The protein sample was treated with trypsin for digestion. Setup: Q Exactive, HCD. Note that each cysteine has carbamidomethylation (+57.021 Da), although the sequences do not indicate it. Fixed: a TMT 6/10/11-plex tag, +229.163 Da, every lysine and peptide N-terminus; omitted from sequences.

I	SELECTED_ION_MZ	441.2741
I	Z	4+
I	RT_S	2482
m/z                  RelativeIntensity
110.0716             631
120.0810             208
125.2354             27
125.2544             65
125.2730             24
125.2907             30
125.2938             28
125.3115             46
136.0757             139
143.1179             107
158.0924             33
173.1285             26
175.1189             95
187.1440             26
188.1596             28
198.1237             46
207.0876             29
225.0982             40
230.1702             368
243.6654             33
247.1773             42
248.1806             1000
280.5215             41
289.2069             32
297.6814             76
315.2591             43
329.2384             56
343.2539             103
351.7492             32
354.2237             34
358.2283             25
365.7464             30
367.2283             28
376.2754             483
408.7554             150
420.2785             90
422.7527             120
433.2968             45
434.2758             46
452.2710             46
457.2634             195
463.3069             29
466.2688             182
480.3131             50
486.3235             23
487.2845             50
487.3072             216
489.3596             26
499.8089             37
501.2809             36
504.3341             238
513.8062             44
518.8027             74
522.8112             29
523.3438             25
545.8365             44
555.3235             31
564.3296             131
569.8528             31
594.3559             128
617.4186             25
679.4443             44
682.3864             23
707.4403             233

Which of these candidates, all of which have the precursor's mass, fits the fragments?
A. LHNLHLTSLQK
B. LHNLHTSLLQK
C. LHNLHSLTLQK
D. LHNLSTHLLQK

Answer: C
Matching b and y ions: 10 for A, 10 for B, 12 for C and 10 for D.

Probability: 99%
Peak labels:
110.07  imm. H
207.09  HS-H2O internal
225.10  HS internal
230.17  whole tag
297.68  b3²⁺
315.26  a1
343.25  b1
354.22  b4²⁺
376.28  y1
422.75  b5²⁺
457.26  b6-H2O²⁺
466.27  b6²⁺
480.31  b2
486.32  y2-H2O
487.31  y2-NH3
504.33  y2
513.81  b7-H2O²⁺
522.81  b7²⁺
564.33  b8-H2O²⁺
594.36  b3
617.42  y3
679.44  a4
707.44  b4